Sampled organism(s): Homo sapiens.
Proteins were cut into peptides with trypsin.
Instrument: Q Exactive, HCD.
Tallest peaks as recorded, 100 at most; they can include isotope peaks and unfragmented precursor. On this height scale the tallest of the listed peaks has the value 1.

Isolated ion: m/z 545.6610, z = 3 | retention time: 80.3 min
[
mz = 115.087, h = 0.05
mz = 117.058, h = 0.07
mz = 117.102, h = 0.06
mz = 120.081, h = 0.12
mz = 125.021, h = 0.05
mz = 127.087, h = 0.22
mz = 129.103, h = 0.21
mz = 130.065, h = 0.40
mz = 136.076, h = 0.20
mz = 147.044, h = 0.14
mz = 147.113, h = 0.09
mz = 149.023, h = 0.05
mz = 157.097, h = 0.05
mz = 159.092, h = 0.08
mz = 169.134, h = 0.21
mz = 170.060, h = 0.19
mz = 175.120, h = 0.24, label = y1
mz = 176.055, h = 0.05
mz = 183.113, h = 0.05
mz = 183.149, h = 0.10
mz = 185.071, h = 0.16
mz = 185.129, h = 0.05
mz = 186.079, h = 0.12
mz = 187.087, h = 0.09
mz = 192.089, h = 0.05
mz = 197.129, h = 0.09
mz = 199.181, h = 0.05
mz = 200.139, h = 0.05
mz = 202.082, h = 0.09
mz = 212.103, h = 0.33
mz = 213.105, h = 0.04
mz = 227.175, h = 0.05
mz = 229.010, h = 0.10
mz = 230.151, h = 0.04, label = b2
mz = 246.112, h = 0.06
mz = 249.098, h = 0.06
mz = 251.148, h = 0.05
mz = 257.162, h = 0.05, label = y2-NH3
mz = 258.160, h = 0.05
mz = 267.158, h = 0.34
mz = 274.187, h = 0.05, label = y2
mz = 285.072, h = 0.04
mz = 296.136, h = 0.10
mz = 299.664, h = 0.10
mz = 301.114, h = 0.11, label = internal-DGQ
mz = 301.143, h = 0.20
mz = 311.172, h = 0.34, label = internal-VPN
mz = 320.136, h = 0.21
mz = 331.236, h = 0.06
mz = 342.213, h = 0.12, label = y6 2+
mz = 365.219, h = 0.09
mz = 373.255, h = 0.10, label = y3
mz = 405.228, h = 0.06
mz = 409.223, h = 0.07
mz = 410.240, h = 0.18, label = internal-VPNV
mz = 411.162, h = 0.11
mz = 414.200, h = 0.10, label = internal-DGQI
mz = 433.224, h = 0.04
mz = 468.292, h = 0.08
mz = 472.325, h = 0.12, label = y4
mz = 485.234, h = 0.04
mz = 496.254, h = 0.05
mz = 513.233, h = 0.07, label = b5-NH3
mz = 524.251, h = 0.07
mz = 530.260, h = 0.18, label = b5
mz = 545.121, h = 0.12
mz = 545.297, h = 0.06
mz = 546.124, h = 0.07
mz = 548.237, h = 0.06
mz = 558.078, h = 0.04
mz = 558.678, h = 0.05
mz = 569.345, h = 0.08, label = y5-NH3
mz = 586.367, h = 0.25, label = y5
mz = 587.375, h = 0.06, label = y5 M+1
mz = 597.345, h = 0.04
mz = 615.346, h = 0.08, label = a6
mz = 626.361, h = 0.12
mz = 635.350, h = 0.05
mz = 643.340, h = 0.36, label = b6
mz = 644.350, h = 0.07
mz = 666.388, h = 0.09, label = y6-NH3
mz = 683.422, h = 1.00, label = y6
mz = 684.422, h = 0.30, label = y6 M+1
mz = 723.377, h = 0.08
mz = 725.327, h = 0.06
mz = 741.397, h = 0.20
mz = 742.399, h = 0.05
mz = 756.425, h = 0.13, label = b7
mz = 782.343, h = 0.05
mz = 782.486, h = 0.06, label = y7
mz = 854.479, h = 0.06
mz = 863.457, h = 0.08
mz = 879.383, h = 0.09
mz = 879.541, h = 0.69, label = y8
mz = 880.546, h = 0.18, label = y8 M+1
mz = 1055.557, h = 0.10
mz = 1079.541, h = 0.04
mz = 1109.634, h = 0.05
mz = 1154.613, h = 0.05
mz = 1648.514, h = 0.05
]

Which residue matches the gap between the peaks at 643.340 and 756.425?
Taking the difference yields 113.085, in agreement with leucine or isoleucine (L/I), residue mass 113.084.

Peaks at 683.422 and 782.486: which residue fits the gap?
Difference 99.064, in line with valine (V) (residue mass 99.068).

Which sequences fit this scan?
TKDGQILPVPNVVVR (99%)

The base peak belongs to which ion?
It is y6 at m/z 683.422: the last 6 residues (PNVVVR), charge 1+.